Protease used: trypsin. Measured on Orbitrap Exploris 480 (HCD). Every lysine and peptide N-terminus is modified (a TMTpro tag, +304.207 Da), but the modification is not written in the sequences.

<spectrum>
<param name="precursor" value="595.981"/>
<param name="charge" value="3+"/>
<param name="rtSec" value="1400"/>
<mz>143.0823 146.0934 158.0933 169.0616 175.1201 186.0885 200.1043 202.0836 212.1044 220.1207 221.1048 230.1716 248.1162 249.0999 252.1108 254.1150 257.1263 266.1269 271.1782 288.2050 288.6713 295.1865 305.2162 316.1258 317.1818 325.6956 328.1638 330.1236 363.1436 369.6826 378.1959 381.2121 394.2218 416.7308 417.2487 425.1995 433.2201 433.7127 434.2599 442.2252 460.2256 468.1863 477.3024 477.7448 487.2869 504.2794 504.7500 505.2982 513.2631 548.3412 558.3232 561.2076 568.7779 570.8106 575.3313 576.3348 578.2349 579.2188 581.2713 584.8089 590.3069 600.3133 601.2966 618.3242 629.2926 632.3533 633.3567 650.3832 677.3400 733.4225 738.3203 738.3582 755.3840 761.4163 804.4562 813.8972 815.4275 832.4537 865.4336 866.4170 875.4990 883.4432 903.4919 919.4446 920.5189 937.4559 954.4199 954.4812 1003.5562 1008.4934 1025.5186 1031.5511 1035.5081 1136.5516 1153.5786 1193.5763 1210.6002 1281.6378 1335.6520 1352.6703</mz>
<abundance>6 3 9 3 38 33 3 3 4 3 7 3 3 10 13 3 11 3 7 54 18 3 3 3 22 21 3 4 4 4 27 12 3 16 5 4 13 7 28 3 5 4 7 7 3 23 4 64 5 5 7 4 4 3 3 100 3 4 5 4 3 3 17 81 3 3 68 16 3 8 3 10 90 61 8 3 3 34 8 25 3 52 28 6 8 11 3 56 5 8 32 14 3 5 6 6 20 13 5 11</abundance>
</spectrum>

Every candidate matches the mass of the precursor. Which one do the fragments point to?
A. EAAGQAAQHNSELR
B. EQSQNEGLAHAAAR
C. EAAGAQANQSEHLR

Candidate A: EAAGQAAQHNSELR. Matched b and y ions per candidate: 26 for A, 3 for B and 16 for C.

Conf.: 99%
Peaks accounted for: y1 at 175.1201; y2 at 288.2050; y3 at 417.2487; y4 at 504.2794; y5 at 618.3242; y6 at 755.3840; y6++ at 378.1959; y7 at 883.4432; y7++ at 442.2252; y8 at 954.4812; y8++ at 477.7448; y9 at 1025.5186; y9++ at 513.2631; y10 at 1153.5786; y11 at 1210.6002; y12 at 1281.6378; y13 at 1352.6703; b1 at 434.2599; b2 at 505.2982; b3 at 576.3348; b4 at 633.3567; b5 at 761.4163; b6 at 832.4537; b7 at 903.4919; b8 at 1031.5511; b9++ at 584.8089; y1-NH3 at 158.0933; y2-NH3 at 271.1782; y5-H2O at 600.3133; y5-NH3 at 601.2966; y6-NH3 at 738.3582; y6-NH3++ at 369.6826; y7-H2O at 865.4336; y7-NH3 at 866.4170; y7-H2O++ at 433.2201; y7-NH3++ at 433.7127; y8-NH3 at 937.4559; y9-NH3 at 1008.4934; y9-NH3++ at 504.7500; y10-NH3 at 1136.5516; y10-NH3++ at 568.7779; y11-NH3 at 1193.5763; y13-NH3 at 1335.6520; b2-H2O at 487.2869; b3-H2O at 558.3232; b6-NH3 at 815.4275; a2 at 477.3024; a3 at 548.3412; a5 at 733.4225; a6 at 804.4562; a7 at 875.4990; a8 at 1003.5562; precursor-NH3+++ at 590.3069; int AA at 143.0823; int GQ at 186.0885; int QA at 200.1043; int NS at 202.0836; int HN at 252.1108; int AGQ at 257.1263; int QH at 266.1269; int AAGQ at 328.1638; int HNSE at 468.1863; intact tag at 305.2162